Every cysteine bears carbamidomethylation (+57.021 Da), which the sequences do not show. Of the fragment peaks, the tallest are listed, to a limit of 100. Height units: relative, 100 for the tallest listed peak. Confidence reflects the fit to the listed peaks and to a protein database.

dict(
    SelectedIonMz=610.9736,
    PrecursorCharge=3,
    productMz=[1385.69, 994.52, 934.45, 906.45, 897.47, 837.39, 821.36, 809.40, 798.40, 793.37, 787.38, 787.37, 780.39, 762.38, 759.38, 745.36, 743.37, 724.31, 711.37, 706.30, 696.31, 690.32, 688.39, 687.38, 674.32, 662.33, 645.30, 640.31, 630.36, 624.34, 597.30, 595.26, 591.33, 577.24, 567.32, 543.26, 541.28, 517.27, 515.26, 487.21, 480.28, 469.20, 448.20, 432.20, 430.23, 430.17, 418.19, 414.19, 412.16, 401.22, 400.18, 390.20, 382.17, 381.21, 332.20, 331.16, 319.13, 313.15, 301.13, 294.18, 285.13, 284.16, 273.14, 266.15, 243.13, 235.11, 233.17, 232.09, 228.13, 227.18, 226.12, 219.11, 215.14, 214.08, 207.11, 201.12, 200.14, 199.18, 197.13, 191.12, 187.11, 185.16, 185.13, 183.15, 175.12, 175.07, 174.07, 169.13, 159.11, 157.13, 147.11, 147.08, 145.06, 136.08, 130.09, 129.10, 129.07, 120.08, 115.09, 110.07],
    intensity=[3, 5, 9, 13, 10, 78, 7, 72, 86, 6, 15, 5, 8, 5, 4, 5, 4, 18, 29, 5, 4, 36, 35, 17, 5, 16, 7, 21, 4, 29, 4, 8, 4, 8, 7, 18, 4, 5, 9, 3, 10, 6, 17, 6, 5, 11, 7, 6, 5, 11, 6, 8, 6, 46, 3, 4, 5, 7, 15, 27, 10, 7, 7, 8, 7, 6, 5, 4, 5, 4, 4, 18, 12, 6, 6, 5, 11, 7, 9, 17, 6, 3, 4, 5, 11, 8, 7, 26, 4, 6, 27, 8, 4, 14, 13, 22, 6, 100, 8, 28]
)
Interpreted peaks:
110.07	Imm-H
120.08	Imm-F
129.10	y1-H2O
130.09	y1-NH3
136.08	Imm-Y
145.06	internal SG
147.08	internal SS-CO
147.11	y1
159.11	internal VS-CO
169.13	internal PV-CO
175.07	internal SS
187.11	internal VS
197.13	internal PV
207.11	internal SF-CO
214.08	internal SSG-H2O
215.14	a2
232.09	internal SSG
235.11	internal SF
243.13	b2
273.14	internal YH-CO
284.16	y5²⁺
285.13	internal HF
294.18	y2
301.13	internal YH
319.13	internal SSGS
331.16	internal VSSG
381.21	y3
412.16	internal EYH-H2O
430.17	internal EYH
432.20	internal HFF
448.20	internal YHF
480.28	y4
515.26	a4
543.26	b4
577.24	internal EYHF
595.26	internal YHFF
624.34	y6
662.33	a5
690.32	b5
711.37	y7
780.39	y8-H2O
798.40	y8
809.40	a6
837.39	b6
897.47	y9
906.45	a7
934.45	b7
994.52	y10
Sequence: LEYHFFPVSSGSVSFK, very strong, 99%
Calculated mass: 1829.8988 Da
Cleavages seen: 13 of 15
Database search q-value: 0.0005
Stretches of unproven order: L1-E2, Y3-H4

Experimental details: Species listed for the study: Spodoptera frugiperda and Trichoplusia ni. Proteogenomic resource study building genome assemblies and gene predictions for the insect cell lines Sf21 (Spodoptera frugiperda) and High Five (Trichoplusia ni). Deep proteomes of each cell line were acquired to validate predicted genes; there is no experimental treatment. Sample conditions: strain: Sf21; material: cells; extract: tryptic peptides, high pH reversed-phase prefractionated; method: MaxQuant Andromeda peak list, HCD FTMS. Cleaved with trypsin. These are deconvoluted peaks, so an ion of higher charge, the precursor included, can appear at its 1+ m/z.